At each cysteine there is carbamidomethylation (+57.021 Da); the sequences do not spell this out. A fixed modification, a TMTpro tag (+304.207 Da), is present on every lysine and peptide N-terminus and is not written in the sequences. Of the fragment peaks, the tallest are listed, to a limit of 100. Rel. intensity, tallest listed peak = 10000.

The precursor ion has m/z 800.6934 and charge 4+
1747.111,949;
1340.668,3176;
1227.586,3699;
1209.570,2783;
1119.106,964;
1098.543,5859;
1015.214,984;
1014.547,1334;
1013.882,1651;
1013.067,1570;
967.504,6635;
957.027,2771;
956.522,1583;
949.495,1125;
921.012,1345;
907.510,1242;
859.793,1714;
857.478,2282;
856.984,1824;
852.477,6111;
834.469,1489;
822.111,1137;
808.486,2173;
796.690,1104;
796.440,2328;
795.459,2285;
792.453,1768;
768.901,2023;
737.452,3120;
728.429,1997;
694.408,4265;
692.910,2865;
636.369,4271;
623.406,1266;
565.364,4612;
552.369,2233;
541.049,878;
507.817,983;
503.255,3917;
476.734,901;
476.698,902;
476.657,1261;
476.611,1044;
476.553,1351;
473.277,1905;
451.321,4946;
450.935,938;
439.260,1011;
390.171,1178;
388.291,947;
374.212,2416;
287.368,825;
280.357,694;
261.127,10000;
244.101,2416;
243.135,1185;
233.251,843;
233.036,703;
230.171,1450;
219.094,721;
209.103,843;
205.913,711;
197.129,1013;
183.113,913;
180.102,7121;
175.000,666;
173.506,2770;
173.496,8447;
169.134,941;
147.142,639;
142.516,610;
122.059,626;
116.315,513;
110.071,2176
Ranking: {"KYNEQLAQEQALTEHANATK": "99%"}
Mods: only the fixed ones; Formula: C121[13C]21H230N32[15N]6O44; Share of listed intensity explained: 30%; Taxon: Mus musculus
Fragment assignments:
110.071,immonium H
451.321,y1
473.277,y6^2
507.817,b3^2
552.369,y2
623.406,y3
636.369,b5^2
692.910,b6^2
728.429,b7^2
737.452,y4
792.453,b8^2
796.440,precursor-NH3^4
796.690,precursor-NH3^4+i
808.486,y5
856.984,b9^2
857.478,b9^2+i
859.793,b17^3
921.012,b10^2
956.522,b11^2
957.027,b11^2+i
1013.067,b12^2
1119.106,b14-H2O^2

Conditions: Species: Mus musculus. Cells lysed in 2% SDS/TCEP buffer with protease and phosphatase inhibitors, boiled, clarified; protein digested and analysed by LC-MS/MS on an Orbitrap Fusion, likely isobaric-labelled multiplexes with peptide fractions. Cleaved with trypsin. Instrument: Orbitrap Fusion, HCD.